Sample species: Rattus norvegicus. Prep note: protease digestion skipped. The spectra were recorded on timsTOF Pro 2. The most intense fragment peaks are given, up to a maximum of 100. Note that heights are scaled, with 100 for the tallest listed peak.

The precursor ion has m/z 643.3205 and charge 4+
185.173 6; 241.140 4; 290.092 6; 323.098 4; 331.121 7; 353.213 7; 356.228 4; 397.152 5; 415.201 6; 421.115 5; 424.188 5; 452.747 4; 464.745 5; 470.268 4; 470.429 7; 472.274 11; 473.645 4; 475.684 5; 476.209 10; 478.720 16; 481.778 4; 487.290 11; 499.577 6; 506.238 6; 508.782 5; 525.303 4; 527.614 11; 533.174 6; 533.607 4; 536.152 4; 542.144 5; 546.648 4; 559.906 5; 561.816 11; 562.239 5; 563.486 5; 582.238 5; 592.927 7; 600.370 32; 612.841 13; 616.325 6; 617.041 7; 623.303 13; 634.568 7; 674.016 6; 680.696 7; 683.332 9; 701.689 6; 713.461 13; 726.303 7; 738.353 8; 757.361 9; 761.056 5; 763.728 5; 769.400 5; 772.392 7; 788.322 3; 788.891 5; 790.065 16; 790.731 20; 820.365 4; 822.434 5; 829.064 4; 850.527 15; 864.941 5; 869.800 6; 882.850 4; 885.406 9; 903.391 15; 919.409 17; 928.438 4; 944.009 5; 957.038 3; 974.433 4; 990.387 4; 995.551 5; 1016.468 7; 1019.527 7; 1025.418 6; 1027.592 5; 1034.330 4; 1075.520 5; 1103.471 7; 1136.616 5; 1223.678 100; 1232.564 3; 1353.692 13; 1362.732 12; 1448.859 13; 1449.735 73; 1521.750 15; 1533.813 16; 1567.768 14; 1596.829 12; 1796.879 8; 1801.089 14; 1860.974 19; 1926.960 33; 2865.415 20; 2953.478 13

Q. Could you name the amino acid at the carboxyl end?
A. The residue is alanine (A).

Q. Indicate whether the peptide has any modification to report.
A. Yes, report oxidation on M10.

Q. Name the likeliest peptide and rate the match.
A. SDSDQIKEAM[+15.9949]PEPFEHLLQRIA - near certain

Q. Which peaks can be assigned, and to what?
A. 487.29: y4, 600.37: y5, 713.46: y6, 850.53: y7, 1223.68: y10, 1449.74: y12, 1596.83: y13, 1796.88: y15, 1019.53: y17 2+, 761.06: y19 3+, 290.09: b3, 533.17: b5, 903.39: b8, 974.43: b9, 790.07: b20 3+, 470.27: y4-NH3, 481.78: y8-NH3 2+, 1860.97: y16-CH4SO, 885.41: b8-H2O, 478.72: b9-H2O 2+, 1103.47: b10-H2O, 1232.56: b21-NH3 2+, 331.12: int. SDQ, 476.21: int. KEAM[+15.9949]

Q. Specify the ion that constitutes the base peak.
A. The peak at m/z 1223.678 is y10: the last 10 residues (PFEHLLQRIA), charge 1+.

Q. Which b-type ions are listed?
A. b3, b5, b8, b9 and b20.

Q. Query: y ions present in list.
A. y4, y5, y6, y7, y10, y12, y13, y15, y17 and y19.